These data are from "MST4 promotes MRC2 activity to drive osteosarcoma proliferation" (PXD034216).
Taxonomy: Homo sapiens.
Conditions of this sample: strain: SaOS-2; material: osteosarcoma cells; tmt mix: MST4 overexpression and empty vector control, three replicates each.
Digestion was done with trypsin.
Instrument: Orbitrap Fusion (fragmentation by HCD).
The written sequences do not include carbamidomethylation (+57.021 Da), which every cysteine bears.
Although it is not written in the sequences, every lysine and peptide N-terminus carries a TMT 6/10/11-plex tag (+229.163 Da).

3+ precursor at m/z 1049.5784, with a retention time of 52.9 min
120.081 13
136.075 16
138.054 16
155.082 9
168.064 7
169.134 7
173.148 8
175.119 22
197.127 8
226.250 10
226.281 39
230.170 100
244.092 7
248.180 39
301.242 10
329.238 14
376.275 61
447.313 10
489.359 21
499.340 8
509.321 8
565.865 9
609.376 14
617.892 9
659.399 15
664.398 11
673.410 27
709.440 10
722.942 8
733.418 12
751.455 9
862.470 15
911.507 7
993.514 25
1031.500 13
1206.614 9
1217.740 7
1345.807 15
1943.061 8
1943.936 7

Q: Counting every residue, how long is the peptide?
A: 22 residues.

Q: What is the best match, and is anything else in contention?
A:
  TKLESLSQVGPVNENVMEEDLK (0.99)

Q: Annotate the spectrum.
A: intact tag = 230.170, y1 = 376.275, y2 = 489.359, b5^2+ = 509.321, b6^2+ = 565.865, b7^2+ = 609.376, b8-H2O^2+ = 664.398, b8^2+ = 673.410, b9^2+ = 722.942, y4 = 733.418, b10^2+ = 751.455, y5 = 862.470, y6 = 993.514, y8 = 1206.614, b7 = 1217.740, b8 = 1345.807

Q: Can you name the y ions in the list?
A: y1, y2, y4, y5, y6 and y8.

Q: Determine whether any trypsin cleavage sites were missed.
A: 1, C-terminal to K2.

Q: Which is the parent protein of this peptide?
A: Zinc finger protein 638 (ZNF638, Q14966), residues 1819 to 1840.

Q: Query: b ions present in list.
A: b5, b6, b7, b8, b9 and b10.